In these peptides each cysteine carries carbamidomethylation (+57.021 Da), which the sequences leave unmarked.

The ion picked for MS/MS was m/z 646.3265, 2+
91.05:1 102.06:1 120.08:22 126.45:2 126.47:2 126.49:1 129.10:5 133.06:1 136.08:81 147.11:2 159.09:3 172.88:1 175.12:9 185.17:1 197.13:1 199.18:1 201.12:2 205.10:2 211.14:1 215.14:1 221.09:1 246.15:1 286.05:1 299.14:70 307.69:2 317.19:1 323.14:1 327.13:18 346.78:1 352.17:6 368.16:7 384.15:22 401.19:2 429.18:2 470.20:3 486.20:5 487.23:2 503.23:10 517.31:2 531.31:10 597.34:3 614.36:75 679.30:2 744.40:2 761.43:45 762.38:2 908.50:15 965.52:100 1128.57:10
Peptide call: YYGFFPSLAAR
Reliability: 99%
Other possibilities: -
Elemental formula: C64H86N14O15 | Calculated mass: 1290.6397 Da | Precursor mass error: -1.0 ppm | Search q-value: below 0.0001 | Observed mass: 1290.638 Da | Order not shown by the fragments: S7-L8
Identified fragments: 120.08 is imm F, 136.08 is imm Y, 175.12 is y1, 201.12 is int(SL), 205.10 is int(GF), 221.09 is int(YG), 246.15 is y2, 299.14 is a2, 307.69 is y6^2, 317.19 is y3, 327.13 is b2, 352.17 is int(GFF), 368.16 is int(YGF), 384.15 is b3, 517.31 is y5, 597.34 is y6-NH3, 614.36 is y6, 744.40 is y7-NH3, 761.43 is y7, 908.50 is y8, 965.52 is y9, 1128.57 is y10

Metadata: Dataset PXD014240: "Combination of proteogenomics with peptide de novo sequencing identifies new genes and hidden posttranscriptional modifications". Sample organism: Sordaria macrospora. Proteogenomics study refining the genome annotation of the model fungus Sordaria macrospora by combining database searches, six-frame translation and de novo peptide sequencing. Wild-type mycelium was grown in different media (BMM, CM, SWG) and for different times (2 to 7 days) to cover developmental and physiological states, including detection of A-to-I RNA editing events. Sample details: strain: R19027 (wild type); genotype: wild type; genome: PRJNA391581; material: mycelium; time: 7 days; medium: BMM liquid medium; method: trypsin digestion, pH 8. The peptides result from digestion with trypsin.